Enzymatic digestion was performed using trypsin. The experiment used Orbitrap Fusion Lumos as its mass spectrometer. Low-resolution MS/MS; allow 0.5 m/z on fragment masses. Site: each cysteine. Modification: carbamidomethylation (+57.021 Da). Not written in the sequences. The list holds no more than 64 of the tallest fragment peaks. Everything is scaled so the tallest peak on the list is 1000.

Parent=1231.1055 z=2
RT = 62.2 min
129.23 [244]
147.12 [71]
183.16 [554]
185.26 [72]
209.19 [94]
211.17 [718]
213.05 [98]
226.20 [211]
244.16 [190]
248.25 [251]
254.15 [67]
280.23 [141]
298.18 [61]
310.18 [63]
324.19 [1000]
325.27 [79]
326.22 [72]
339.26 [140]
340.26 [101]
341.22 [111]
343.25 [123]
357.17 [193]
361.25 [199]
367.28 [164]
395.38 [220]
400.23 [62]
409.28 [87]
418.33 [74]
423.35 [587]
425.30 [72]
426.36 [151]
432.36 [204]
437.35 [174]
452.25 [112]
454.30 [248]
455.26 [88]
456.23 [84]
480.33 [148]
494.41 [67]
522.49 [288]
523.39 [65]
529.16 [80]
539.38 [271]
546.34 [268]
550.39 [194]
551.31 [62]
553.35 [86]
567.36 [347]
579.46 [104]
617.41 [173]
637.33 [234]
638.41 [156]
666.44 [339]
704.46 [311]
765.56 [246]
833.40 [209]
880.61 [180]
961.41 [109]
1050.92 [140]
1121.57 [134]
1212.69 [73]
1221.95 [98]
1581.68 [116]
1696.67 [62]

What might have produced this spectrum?
DKPIIVVDGSGMQCQESANALTK
Estimated probability: 99%

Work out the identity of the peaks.
y1-H2O = 129.23; y1 = 147.12; b2-H2O = 226.20; b2 = 244.16; y2 = 248.25; b3-NH3 = 324.19; b3 = 341.22; y3-H2O = 343.25; y3 = 361.25; a4 = 426.36; y4 = 432.36; b4-NH3 = 437.35; b4 = 454.30; b4 M+1 = 455.26; a5 = 539.38; y5 = 546.34; b5-NH3 = 550.39; b5-NH3 M+1 = 551.31; b5 = 567.36; y6 = 617.41; b6 = 666.44; y7 = 704.46; b7 = 765.56; y8 = 833.40; b8 = 880.61; y9 = 961.41; y10 = 1121.57; b12 = 1212.69; parent-H2O++ = 1221.95; y15 = 1581.68; y16 = 1696.67

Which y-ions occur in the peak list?
y1, y2, y3, y4, y5, y6, y7, y8, y9, y10, y15 and y16.

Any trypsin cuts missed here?
No site was missed.